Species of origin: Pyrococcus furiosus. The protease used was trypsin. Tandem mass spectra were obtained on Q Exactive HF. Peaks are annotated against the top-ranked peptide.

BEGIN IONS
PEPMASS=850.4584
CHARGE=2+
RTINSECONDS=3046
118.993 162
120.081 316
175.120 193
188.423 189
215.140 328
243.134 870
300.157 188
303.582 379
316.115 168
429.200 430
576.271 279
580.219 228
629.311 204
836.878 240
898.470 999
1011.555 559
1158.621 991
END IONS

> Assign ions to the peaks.
y1 +R at 175.12 | y4 +YYQ at 629.31 | y7 +GVI at 898.47 | y8 +I at 1011.56 | y9 +F at 1158.62 | b2 +LE at 243.13 | b4 +AD at 429.20 | a2 at 215.14 | internal ADI at 300.16 | internal EAD at 316.12 | imm(F) at 120.08

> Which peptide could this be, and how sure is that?
  LEADIFIGVIYYQR (confidence 99%)